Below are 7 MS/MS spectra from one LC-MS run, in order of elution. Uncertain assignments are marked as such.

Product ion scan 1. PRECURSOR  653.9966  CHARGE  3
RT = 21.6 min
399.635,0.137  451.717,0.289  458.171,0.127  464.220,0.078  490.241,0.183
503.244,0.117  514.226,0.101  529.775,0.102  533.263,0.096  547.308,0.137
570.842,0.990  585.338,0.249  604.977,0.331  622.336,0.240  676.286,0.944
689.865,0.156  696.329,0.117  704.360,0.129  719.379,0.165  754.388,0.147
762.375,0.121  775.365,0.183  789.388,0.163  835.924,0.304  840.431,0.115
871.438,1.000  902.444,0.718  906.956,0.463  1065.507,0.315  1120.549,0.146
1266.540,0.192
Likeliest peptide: FAAYEKK[+57.0215]YPEEASELK - less likely, 35%; else FAAYEK[+57.0215]KYPEEASELK - less likely, 35%
Precursor neutral mass: 1958.968 Da
Assigned peaks (top candidate): 871.438 -> y(14)^2 | 902.444 -> y(8) | 906.956 -> y(15)^2 | 604.977 -> y(15)^3 | 1065.507 -> y(9) | 835.924 -> y(13)^2 | 689.865 -> y(11)^2 | 754.388 -> y(12)^2 | 547.308 -> y(5) | 529.775 -> b(8)^2 | 533.263 -> y(9)^2

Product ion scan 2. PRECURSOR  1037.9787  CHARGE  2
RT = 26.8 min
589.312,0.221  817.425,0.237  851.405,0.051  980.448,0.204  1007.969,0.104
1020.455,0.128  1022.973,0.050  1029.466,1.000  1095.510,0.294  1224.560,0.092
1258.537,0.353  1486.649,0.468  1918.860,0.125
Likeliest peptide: RIGFDLDYDEKD[-18.0106]SSYNR - less likely, 25%; else RIGFDLDYDEKDS[-18.0106]SYNR - less likely, 5%; else RIGFDLDYDEKDSS[-18.0106]YNR - less likely, 5%
Precursor neutral mass: 2073.943 Da
Assigned peaks (top candidate): 1029.466 -> precursor-NH3^2 | 1486.649 -> y(12) | 1258.537 -> y(10) | 1095.510 -> b(9) | 817.425 -> b(7) | 589.312 -> b(5) | 980.448 -> y(8) | 1918.860 -> y(16) | 1224.560 -> b(10) | 851.405 -> y(7)

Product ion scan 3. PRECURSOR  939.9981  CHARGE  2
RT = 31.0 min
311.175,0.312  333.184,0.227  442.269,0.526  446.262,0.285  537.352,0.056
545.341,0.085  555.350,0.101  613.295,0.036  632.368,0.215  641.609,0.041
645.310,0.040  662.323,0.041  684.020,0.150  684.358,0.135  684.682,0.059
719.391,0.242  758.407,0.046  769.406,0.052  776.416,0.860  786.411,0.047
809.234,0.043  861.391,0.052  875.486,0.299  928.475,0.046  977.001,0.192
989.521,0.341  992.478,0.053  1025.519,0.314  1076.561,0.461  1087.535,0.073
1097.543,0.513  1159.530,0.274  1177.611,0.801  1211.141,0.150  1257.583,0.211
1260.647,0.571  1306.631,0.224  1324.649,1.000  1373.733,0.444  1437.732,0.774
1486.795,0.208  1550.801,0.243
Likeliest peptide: NTLLIM[+15.9949]TSNVGSSVIE[+57.0215]K - about even, 60%; else NTLLIM[+15.9949]TSNVGSSVIEK[+57.0215] - less likely, 15%
Precursor neutral mass: 1877.982 Da
Assigned peaks (top candidate): 1324.649 -> y(12) | 776.416 -> y(7) | 1177.611 -> y(11) | 1437.732 -> y(13) | 1260.647 -> y(12)-CH4SO | 442.269 -> b(4) | 1076.561 -> y(10) | 1373.733 -> y(13)-CH4SO | 989.521 -> y(9) | 311.175 -> b(3)-H2O | 875.486 -> y(8) | 446.262 -> y(3) | 1550.801 -> y(14) | 719.391 -> y(6) | 1306.631 -> y(12)-H2O | 632.368 -> y(5) | 555.350 -> b(5) | 786.411 -> b(7)-NH3 | 758.407 -> y(7)-H2O

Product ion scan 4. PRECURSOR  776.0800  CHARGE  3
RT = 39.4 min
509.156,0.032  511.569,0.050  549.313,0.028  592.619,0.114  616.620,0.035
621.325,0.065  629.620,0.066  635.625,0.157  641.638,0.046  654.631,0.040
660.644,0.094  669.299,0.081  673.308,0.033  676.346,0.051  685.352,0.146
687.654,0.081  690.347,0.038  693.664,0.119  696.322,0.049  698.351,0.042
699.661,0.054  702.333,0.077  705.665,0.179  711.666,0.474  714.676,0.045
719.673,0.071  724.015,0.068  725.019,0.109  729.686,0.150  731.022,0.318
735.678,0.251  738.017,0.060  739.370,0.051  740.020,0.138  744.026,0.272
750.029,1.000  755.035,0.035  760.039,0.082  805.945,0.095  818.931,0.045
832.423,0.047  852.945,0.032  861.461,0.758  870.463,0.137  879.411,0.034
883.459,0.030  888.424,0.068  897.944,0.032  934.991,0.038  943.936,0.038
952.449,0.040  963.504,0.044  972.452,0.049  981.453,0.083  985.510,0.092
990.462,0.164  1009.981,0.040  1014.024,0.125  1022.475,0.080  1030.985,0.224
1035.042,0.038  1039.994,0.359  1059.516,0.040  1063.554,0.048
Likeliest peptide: SLVTE[+57.0215]ELKQYFRPEFLNR - more likely than not, 65%
Precursor neutral mass: 2325.218 Da
Assigned peaks: 861.461 -> y(13)-H2O^2 | 685.352 -> y(10)^2 | 870.463 -> y(13)^2 | 1014.024 -> y(15)^2 | 805.945 -> y(12)^2 | 621.325 -> y(9)^2 | 676.346 -> y(10)-H2O^2 | 1063.554 -> y(16)^2 | 963.504 -> y(14)^2 | 549.313 -> y(4)

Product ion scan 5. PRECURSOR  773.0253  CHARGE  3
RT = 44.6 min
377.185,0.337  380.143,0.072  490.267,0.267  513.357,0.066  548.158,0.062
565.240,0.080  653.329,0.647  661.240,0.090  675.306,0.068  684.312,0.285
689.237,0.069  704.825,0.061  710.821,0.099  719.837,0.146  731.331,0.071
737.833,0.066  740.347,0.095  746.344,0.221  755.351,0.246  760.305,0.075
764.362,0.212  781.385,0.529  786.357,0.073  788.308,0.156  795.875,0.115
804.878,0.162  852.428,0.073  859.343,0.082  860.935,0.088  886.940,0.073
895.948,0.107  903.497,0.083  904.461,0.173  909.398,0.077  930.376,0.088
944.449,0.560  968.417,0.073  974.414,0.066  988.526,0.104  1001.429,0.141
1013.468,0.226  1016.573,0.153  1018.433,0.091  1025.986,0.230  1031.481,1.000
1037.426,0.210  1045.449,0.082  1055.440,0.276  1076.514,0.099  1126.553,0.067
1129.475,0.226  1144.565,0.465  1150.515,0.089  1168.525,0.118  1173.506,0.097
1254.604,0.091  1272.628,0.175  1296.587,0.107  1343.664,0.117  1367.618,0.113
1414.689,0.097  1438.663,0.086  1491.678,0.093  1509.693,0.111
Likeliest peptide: not identified
Precursor neutral mass: 2316.054 Da

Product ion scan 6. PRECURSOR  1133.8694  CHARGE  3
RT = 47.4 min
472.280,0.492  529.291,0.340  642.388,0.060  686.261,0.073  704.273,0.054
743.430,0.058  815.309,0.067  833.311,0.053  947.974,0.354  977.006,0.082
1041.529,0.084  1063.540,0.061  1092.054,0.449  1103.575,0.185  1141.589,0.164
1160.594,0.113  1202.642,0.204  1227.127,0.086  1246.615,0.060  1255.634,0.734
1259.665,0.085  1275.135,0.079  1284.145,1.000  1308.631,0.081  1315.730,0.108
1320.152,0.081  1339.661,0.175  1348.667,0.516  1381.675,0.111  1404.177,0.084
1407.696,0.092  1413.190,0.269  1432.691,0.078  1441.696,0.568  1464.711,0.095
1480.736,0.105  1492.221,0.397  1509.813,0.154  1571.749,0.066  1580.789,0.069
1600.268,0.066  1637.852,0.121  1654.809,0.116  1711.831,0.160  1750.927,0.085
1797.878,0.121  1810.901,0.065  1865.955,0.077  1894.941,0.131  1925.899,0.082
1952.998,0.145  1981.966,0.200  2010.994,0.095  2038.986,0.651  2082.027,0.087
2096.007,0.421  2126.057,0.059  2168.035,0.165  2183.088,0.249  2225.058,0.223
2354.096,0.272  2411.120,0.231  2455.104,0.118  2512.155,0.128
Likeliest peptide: AESETGEEGPMVTESDIQH[+57.0215]IVSSWTGIPVEK - more likely than not, 75%
Precursor neutral mass: 3398.586 Da
Assigned peaks: 1284.145 -> y(23)^2 | 1255.634 -> y(22)^2 | 1441.696 -> y(26)^2 | 1348.667 -> y(24)^2 | 472.280 -> y(4) | 1092.054 -> y(19)^2 | 1492.221 -> y(27)^2 | 1413.190 -> y(25)^2 | 2183.088 -> y(19) | 1202.642 -> y(11) | 1103.575 -> y(10) | 1339.661 -> y(24)-H2O^2 | 1141.589 -> y(20)^2 | 1509.813 -> y(13) | 1952.998 -> y(17) | 1637.852 -> y(14) | 1315.730 -> y(12) | 2082.027 -> y(18) | 1404.177 -> y(25)-H2O^2 | 1041.529 -> y(18)^2 | 977.006 -> y(17)^2 | 1275.135 -> y(23)-H2O^2 | 1432.691 -> y(26)-H2O^2 | 1865.955 -> y(16) | 686.261 -> b(7)-H2O | 815.309 -> b(8)-H2O | 1600.268 -> y(29)^2 | 642.388 -> y(6) | 1246.615 -> y(22)-H2O^2 | 743.430 -> y(7) | 704.273 -> b(7) | 833.311 -> b(8)

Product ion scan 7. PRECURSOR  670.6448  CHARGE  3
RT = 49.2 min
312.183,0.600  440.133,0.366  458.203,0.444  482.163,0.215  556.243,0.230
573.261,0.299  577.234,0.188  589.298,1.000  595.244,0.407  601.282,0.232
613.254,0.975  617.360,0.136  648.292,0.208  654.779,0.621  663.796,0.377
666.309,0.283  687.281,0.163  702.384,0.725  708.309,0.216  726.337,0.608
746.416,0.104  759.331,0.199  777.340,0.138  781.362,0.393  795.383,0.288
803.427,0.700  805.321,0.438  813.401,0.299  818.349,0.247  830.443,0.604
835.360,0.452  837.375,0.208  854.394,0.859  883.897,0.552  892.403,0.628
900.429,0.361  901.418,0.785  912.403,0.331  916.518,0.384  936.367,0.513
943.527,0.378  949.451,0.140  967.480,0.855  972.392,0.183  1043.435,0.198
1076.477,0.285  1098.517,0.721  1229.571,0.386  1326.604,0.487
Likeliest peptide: AHPDVFNMMLQILEDGR plus an aluminium ion in place of three protons (+23.958 Da), site not determined - highly likely, 90%
Precursor neutral mass: 2008.913 Da
Assigned peaks: 613.254 -> y(5) | 854.394 -> y(7) | 967.480 -> y(8) | 901.418 -> y(15)^2 | 1098.517 -> y(9) | 892.403 -> y(15)-H2O^2 | 726.337 -> y(6) | 595.244 -> y(5)-H2O | 781.362 -> b(7) | 1229.571 -> y(10) | 663.796 -> y(11)-NH3^2 | 912.403 -> b(8) | 795.383 -> y(13)^2 | 601.282 -> y(15)^3 | 482.163 -> y(4)-H2O | 837.375 -> y(7)-NH3 | 1043.435 -> b(9)

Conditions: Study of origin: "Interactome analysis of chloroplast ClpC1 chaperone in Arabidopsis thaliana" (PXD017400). Sample origin: Arabidopsis thaliana. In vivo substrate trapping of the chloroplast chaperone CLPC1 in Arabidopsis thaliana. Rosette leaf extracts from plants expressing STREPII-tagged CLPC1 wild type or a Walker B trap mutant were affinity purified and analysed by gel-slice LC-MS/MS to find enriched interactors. The sample: material: rosette leaf, StrepTactin affinity eluate. Protease: trypsin. Instrument used: Q Exactive.